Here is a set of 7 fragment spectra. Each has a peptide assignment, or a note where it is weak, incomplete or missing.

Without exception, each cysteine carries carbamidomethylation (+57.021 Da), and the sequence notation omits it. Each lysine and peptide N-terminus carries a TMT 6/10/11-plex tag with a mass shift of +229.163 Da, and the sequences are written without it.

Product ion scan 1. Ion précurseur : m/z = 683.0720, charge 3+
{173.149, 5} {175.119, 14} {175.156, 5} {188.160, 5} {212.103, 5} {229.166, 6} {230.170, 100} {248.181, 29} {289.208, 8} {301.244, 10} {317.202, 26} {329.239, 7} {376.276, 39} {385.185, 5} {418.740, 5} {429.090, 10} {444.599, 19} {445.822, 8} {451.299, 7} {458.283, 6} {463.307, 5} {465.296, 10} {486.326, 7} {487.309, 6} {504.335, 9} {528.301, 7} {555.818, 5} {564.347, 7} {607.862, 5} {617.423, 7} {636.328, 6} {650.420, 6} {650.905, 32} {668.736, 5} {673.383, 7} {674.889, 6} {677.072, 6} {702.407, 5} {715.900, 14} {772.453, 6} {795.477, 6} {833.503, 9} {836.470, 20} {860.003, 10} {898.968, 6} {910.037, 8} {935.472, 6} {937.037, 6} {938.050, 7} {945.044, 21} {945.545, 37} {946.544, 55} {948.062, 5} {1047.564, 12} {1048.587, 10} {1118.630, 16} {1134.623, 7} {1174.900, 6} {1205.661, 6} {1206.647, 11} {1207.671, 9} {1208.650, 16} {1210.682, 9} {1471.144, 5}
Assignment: VENKPTSSELQK [99%]
Elemental formula: C81[13C]12H158N19[15N]3O28 | Share of listed intensity explained: 38% | Protein's organism: Rattus norvegicus | Precursor neutral mass: 2046.194 Da | Stretches of unproven order: N3-K4, P5-T6, S8-E9
Matched peaks: 376.276 y1, 504.335 y2, 617.423 y3, 833.503 y5, 1118.630 y8, 795.477 y10++, 860.003 y11++, 329.239 b1, 458.283 b2, 465.296 b4++, 564.347 b6++, 607.862 b7++, 715.900 b9++, 772.453 b10++, 836.470 b11++, 486.326 y2-H2O, 487.309 y2-NH3, 301.244 a1, 677.072 prec-H2O+++, 230.170 whole tag

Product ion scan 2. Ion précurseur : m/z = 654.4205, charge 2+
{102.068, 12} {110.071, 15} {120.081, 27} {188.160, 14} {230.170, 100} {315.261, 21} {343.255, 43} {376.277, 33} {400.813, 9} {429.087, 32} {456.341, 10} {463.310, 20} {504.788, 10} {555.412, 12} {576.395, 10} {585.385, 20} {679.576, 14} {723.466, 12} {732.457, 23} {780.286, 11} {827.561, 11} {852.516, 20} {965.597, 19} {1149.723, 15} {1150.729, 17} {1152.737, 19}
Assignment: ILEFLSK [65%]; alternatively LIEFLSK [30%]
Leucine and isoleucine cannot be told apart here.
Precursor neutral mass: 1306.826 Da
Matched peaks for the first candidate: 376.277 y1, 463.310 y2, 576.395 y3, 723.466 y4, 852.516 y5, 965.597 y6, 343.255 b1, 456.341 b2, 585.385 b3, 732.457 b4, 315.261 a1, 120.081 imm. F, 230.170 whole tag

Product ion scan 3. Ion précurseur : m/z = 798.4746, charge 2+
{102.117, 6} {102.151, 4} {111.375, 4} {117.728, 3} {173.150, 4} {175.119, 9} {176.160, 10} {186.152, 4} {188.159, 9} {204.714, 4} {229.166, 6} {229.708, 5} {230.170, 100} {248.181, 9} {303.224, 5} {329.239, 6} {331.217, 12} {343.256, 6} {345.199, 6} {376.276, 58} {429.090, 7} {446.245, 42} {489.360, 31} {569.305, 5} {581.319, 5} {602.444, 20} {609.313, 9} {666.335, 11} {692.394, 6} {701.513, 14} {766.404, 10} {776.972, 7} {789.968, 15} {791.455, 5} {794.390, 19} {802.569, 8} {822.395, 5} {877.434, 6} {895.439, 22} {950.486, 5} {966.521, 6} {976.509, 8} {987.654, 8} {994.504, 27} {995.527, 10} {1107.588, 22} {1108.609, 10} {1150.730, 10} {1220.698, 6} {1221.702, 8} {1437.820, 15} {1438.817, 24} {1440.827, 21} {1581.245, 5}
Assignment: TDYGQTVILK [99%]
Elemental formula: C67[13C]8H124N14[15N]2O21 | Share of listed intensity explained: 59% | Protein's organism: Rattus norvegicus | Precursor neutral mass: 1594.935 Da | Stretches of unproven order: none
Matched peaks: 376.276 y1, 489.360 y2, 602.444 y3, 701.513 y4, 331.217 b1, 446.245 b2, 609.313 b3, 666.335 b4, 794.390 b5, 895.439 b6, 994.504 b7, 1107.588 b8, 877.434 b6-H2O, 303.224 a1, 581.319 a3, 789.968 prec-NH3++, 230.170 whole tag

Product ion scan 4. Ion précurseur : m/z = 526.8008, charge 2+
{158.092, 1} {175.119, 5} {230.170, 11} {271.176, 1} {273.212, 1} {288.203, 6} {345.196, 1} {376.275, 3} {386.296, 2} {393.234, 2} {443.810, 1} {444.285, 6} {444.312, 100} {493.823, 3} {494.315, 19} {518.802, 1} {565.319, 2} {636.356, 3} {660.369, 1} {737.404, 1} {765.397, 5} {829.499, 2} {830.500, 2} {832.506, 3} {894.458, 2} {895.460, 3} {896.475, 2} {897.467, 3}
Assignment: YATAEIR [90%]
Elemental formula: C44[13C]4H78N11[15N]O14 | Share of listed intensity explained: 20% | Protein's organism: Rattus norvegicus | Precursor neutral mass: 1051.587 Da | Stretches of unproven order: A2-T3
Matched peaks: 175.119 y1, 288.203 y2, 660.369 y6, 393.234 b1, 565.319 b3, 636.356 b4, 765.397 b5, 158.092 y1-NH3, 271.176 y2-NH3, 737.404 a5, 230.170 whole tag

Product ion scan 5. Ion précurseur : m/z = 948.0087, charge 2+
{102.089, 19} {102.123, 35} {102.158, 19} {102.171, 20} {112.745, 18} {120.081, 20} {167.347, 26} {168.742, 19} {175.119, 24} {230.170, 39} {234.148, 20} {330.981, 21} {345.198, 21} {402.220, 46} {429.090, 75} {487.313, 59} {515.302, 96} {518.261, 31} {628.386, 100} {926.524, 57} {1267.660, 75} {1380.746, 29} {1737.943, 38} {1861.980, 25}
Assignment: DGLLPEDTFIVGYAR [90%]
Elemental formula: C84[13C]4H136N19[15N]O26 | Share of listed intensity explained: 44% | Protein's organism: Rattus norvegicus | Precursor neutral mass: 1894.003 Da | Stretches of unproven order: P5-A14
Matched peaks: 175.119 y1, 345.198 b1, 402.220 b2, 515.302 b3, 628.386 b4, 487.313 a3, 120.081 imm. F, 230.170 whole tag

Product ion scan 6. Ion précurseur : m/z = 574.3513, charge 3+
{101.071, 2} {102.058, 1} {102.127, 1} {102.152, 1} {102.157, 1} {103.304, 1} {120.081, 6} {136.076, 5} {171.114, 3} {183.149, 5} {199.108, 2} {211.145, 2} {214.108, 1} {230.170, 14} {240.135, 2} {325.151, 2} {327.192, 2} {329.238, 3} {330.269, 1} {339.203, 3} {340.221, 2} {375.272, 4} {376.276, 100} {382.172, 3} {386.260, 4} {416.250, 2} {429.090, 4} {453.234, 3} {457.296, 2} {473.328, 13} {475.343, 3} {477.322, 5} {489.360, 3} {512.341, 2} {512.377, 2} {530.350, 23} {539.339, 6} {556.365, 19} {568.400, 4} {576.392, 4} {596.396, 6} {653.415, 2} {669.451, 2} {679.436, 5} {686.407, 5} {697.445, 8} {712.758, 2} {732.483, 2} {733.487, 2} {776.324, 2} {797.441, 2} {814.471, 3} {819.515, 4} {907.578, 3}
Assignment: VGPITPLQFYK [99%]
Elemental formula: C78[13C]8H135N15[15N]2O19 | Share of listed intensity explained: 61% | Protein's organism: Rattus norvegicus | Precursor neutral mass: 1720.032 Da | Stretches of unproven order: P3-I4, P6-L7
Matched peaks: 376.276 y1, 539.339 y2, 686.407 y3, 814.471 y4, 329.238 b1, 386.260 b2, 596.396 b4, 697.445 b5, 907.578 b7, 797.441 y4-NH3, 679.436 b5-H2O, 568.400 a4, 669.451 a5, 171.114 int TP-CO, 183.149 int PI-CO, 199.108 int TP, 211.145 int PI, 339.203 int PLQ, 101.071 imm. Q, 120.081 imm. F, 136.076 imm. Y, 230.170 whole tag

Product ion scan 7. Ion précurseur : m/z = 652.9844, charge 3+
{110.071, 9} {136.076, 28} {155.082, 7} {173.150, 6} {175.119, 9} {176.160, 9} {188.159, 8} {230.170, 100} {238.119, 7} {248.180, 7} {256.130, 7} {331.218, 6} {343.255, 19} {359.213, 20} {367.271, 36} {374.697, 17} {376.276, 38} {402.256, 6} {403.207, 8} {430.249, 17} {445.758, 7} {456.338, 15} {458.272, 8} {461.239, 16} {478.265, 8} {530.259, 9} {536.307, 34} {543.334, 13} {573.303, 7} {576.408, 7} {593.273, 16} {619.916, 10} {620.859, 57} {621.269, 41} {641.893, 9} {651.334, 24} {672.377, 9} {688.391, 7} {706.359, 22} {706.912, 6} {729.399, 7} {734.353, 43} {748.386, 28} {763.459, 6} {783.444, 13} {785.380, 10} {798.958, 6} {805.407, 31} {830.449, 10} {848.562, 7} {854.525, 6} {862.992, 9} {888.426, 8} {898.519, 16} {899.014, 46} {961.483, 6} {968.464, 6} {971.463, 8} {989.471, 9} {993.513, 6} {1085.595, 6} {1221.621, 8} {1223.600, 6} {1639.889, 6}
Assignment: ACCLPGTYGPDCK [99%]
Elemental formula: C77[13C]8H135N19[15N]2O25S3 | Share of listed intensity explained: 50% | Protein's organism: Rattus norvegicus | Precursor neutral mass: 1955.931 Da | Stretches of unproven order: A1-C2, P5-G6
Matched peaks: 376.276 y1, 536.307 y2, 651.334 y3, 748.386 y4, 374.697 y4++, 805.407 y5, 403.207 y5++, 968.464 y6, 1223.600 y9, 461.239 b2, 621.269 b3, 734.353 b4, 888.426 b6, 989.471 b7, 971.463 b7-H2O, 593.273 a3, 706.359 a4, 961.483 a7, 238.119 int PGT-H2O, 256.130 int PGT, 136.076 imm. Y, 230.170 whole tag

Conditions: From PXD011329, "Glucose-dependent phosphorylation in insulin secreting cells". Sample from Rattus norvegicus. The study asks how glucose stimulation changes protein phosphorylation and kinase activity over time in insulin-secreting rat beta-cells. INS-1E cells were exposed to high glucose (16.7 mM) or kept at low glucose (2.5 mM) for 5, 30 and 60 min. Samples were TMT10plex-multiplexed, so each run holds several conditions, and both phospho-enriched and non-enriched fractions were analysed. Proteins were digested with trypsin. Measurements were performed with LTQ Orbitrap Elite as the instrument.